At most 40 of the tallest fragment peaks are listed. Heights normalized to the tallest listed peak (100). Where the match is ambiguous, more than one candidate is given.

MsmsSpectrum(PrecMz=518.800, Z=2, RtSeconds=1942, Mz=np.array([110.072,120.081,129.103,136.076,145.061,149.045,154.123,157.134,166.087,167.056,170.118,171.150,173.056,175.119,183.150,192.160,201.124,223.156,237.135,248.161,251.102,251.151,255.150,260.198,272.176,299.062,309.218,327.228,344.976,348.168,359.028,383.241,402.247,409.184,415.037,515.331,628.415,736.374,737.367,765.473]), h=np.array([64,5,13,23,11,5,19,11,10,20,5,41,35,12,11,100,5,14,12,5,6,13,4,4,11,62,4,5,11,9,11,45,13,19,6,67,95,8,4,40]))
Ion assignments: 110.072 = immonium H; 145.061 = a1; 173.056 = b1; 175.119 = y1; 223.156 = int. HI-CO; 237.135 = int. VH; 251.151 = int. HI; 383.241 = y6++; 402.247 = y3; 409.184 = b3; 515.331 = y4; 628.415 = y5; 765.473 = y6
Plausible peptides:
#1 [+43.0058]-EVHILNLR: probable
Theoretical neutral mass: 1035.5825 Da; Bond coverage: 6 of 7; Protein's organism: Mus musculus; Observed mass: 1035.585 Da; Order not shown by the fragments: N6-L7

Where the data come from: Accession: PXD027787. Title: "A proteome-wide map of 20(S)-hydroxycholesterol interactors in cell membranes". The specimen is from Mus musculus. Sample details: strain: NIH3T3; material: cell lysate; extract: biotinylated 20(S)-hydroxycholesterol probe pulldown. For digestion, trypsin was used. Fragment ions were generated by HCD.